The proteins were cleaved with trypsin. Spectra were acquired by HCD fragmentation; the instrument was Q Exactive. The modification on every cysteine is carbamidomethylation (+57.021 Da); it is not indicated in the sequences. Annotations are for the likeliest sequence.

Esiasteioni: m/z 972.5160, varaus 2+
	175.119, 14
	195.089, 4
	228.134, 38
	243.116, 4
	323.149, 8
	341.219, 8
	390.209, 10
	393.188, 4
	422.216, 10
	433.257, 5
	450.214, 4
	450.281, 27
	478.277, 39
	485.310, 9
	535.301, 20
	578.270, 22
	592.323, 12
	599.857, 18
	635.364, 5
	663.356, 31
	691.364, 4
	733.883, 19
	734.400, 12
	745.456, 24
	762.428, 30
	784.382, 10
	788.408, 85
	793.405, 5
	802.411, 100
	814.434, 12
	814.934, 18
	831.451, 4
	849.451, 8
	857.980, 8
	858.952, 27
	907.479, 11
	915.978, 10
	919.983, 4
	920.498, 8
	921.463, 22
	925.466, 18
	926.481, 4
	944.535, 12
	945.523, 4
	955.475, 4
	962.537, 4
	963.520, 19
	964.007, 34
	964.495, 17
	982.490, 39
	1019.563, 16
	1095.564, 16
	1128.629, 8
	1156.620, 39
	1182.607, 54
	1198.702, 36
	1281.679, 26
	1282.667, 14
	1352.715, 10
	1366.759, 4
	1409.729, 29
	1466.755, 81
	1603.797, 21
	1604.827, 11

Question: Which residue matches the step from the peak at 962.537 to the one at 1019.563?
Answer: The residue mass of glycine (G) is 57.021, which matches the gap of 57.026.

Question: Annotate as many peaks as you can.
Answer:
mz,ion
175.119,y1
390.209,y4
578.270,y6
691.364,y7
788.408,y8
925.466,y9
982.490,y10
1095.564,y11
1182.607,y12
1281.679,y13
1352.715,y14
1409.729,y15
1466.755,y16
733.883,y16 2+
1603.797,y17
802.411,y17 2+
858.952,y18 2+
915.978,y19 2+
228.134,b2
341.219,b3
478.277,b4
535.301,b5
592.323,b6
663.356,b7
762.428,b8
849.451,b9
962.537,b10
1019.563,b11
1156.620,b12
1366.759,b14
793.405,y17-H2O 2+
831.451,b9-H2O
944.535,b10-H2O
945.523,b10-NH3
450.281,a4
635.364,a7
1128.629,a12
963.520,precursor-H2O 2+
964.007,precursor-NH3 2+
195.089,int. HG
323.149,int. HGGA
422.216,int. NIHG

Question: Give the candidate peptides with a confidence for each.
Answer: INIHGGAVSLGHPIGMSGAR, 0.99

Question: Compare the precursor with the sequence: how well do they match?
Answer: The computed m/z is 972.5153; the error is therefore +0.8 ppm.

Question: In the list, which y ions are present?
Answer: y1, y4, y6, y7, y8, y9, y10, y11, y12, y13, y14, y15, y16, y17, y18 and y19.

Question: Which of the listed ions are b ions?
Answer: b2, b3, b4, b5, b6, b7, b8, b9, b10, b11, b12 and b14.